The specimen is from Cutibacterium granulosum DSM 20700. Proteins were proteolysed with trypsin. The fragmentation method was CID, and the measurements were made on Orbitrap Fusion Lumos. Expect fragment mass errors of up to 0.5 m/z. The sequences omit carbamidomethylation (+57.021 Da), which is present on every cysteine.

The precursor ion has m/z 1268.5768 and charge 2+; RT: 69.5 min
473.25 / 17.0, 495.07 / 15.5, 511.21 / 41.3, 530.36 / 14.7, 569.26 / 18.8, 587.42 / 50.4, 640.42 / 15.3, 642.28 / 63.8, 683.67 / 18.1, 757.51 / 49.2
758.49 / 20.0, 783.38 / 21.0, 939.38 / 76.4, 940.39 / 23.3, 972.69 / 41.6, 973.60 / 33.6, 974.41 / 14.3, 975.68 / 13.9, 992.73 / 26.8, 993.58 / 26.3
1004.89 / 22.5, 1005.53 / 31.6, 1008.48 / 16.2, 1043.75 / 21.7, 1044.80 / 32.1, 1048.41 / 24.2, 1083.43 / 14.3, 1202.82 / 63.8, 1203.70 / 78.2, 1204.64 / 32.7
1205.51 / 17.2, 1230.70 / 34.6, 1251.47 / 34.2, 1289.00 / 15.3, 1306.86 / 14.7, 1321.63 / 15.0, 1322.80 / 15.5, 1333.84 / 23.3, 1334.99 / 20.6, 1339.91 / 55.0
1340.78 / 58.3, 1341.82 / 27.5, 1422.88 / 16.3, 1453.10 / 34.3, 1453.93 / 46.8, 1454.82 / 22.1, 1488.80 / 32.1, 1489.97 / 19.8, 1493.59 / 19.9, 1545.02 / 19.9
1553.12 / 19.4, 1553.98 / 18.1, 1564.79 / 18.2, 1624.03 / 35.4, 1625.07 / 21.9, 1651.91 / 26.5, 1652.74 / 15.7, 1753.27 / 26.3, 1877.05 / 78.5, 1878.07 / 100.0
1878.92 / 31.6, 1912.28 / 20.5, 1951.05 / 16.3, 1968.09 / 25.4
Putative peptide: [Gln->pyro-Glu]-QANMTMPQYCVDAASQGLGGLQGR
Estimated confidence: good
Elemental formula: C104H166N32O36S3
Monoisotopic mass: 2535.1305 Da
Precursor error: +3.4 ppm
Intensity explained: 39%
Cleavages seen: 10 of 23
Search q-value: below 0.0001
Identified fragments: 473.25 is y4, 530.36 is y5, 587.42 is y6, 757.51 is y8, 972.69 is y10, 1043.75 is y11, 1488.80 is y15, 1651.91 is y16, 1877.05 is y18, 939.38 is y18²⁺, 1004.89 is y19²⁺, 1048.41 is b9, 1493.59 is b13, 1564.79 is b14, 511.21 is b5-H2O, 642.28 is b6-H2O, 758.49 is y8+i, 1489.97 is y15+i, 1652.74 is y16+i, 1878.07 is y18+i